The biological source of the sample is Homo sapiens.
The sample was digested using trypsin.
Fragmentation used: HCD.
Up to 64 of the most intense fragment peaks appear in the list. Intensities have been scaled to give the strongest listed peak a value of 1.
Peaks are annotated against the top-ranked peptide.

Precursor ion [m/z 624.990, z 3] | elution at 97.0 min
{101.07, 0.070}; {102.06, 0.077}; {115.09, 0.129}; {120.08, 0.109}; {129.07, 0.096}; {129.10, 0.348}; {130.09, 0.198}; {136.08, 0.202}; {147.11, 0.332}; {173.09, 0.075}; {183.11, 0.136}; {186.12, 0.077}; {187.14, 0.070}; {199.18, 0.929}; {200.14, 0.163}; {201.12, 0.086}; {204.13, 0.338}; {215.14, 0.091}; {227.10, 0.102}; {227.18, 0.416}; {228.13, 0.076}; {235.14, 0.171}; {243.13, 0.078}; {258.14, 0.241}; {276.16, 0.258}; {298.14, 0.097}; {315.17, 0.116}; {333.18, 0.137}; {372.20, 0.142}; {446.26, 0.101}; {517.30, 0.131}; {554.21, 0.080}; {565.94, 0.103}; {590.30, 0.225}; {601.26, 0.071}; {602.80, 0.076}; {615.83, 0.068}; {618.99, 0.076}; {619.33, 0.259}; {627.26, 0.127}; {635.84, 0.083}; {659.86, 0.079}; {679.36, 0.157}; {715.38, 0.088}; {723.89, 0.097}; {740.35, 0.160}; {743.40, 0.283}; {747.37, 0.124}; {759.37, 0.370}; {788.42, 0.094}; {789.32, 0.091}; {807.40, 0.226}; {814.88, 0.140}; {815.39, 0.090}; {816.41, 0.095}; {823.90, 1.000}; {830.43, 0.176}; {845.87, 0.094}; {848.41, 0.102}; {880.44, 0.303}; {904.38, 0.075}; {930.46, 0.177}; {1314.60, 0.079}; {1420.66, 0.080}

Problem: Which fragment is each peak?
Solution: y(1) +K at 147.11; y(2) +G at 204.13; y(3) +E at 333.18; y(4) +L at 446.26; y(5) +A at 517.30; y(7) +PE at 743.40; y(7)++ at 372.20; y(8) +S at 830.43; y(12)++ at 635.84; y(13)++ +S at 679.36; y(14)++ +C(cam) at 759.37; y(15)++ +E at 823.90; y(16)++ +L at 880.44; b(2) +LL at 227.18; b(7) at 816.41; y(1)-H2O at 129.10; y(1)-NH3 at 130.09; y(2)-H2O at 186.12; y(3)-H2O at 315.17; y(15)-H2O++ at 814.88; a(2) at 199.18; internal QV-CO at 200.14; internal LE-CO at 215.14; internal PE at 227.10; internal QV at 228.13; internal LE at 243.13; internal PEA at 298.14; Q immonium at 101.07; E immonium at 102.06

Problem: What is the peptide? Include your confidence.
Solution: LLEC(cam)SGRQVSPEALEGK
Posterior probability: 0.99

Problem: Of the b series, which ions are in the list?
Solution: b2 and b7.

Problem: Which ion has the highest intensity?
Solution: m/z 823.90 is assigned as y(15)++, that is, the last 15 residues (ECSGRQVSPEALEGK), charge 2+.

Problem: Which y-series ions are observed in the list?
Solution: y1, y2, y3, y4, y5, y7, y8, y12, y13, y14, y15 and y16.

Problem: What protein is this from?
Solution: DNA excision repair protein ERCC-5 (ERCC5, P28715), residues 9 to 25.